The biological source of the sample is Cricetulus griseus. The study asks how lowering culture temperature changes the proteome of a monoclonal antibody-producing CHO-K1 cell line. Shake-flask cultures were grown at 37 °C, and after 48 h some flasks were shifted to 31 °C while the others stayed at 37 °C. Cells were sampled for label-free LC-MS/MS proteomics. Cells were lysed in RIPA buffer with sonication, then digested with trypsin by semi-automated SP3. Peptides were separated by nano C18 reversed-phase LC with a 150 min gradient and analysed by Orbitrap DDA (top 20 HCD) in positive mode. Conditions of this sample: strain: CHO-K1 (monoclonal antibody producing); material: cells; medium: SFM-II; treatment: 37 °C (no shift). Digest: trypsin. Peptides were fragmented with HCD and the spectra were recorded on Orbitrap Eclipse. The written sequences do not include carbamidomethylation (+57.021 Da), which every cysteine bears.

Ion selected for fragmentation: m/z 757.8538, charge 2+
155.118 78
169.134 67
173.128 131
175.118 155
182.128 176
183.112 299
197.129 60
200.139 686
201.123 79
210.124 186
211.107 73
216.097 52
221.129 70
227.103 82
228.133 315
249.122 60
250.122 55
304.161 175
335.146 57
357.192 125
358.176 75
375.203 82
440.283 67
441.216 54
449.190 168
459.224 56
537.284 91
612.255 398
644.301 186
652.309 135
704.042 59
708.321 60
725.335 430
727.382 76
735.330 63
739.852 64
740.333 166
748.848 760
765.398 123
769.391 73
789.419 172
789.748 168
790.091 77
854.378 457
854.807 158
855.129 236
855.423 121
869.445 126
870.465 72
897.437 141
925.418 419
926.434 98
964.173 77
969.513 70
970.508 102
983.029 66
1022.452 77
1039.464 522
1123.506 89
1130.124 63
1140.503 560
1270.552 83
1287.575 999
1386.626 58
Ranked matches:
- QVFTNAELYNCR, 0.99
Modified residues: only the fixed ones | Chemical formula: C65H99N19O21S | Theoretical neutral mass: 1513.6984 Da | Precursor mass error: -3.5 ppm | Explained intensity: 63% | Cleavages seen: 11 of 11 | Neutral mass: 1513.693 Da | Residues whose order the peaks leave open: none
Fragment assignments:
155.118 78 unknown
169.134 67 unknown
173.128 131 unknown
175.118 155 y1+
182.128 176 unknown
183.112 299 unknown
197.129 60 unknown
200.139 686 a2+
201.123 79 unknown
210.124 186 b2-H2O+
211.107 73 b2-NH3+
216.097 52 TN internal
221.129 70 FT-CO internal
227.103 82 unknown
228.133 315 b2+
249.122 60 FT internal
250.122 55 unknown
304.161 175 unknown
335.146 57 y2+
357.192 125 b3-H2O+
358.176 75 b3-NH3+
375.203 82 b3+
440.283 67 unknown
441.216 54 unknown
449.190 168 y3+
459.224 56 b4-NH3+
537.284 91 unknown
612.255 398 y4+
644.301 186 y10++
652.309 135 unknown
704.042 59 unknown
708.321 60 y5-NH3+
725.335 430 y5+
727.382 76 unknown
735.330 63 unknown
739.852 64 unknown
740.333 166 unknown
748.848 760 prec-H2O++
765.398 123 unknown
769.391 73 unknown
789.419 172 unknown
789.748 168 unknown
790.091 77 unknown
854.378 457 y6+
854.807 158 unknown
855.129 236 unknown
855.423 121 unknown
869.445 126 unknown
870.465 72 unknown
897.437 141 unknown
925.418 419 y7+
926.434 98 unknown
964.173 77 unknown
969.513 70 unknown
970.508 102 unknown
983.029 66 unknown
1022.452 77 unknown
1039.464 522 y8+
1123.506 89 unknown
1130.124 63 unknown
1140.503 560 y9+
1270.552 83 y10-NH3+
1287.575 999 y10+
1386.626 58 y11+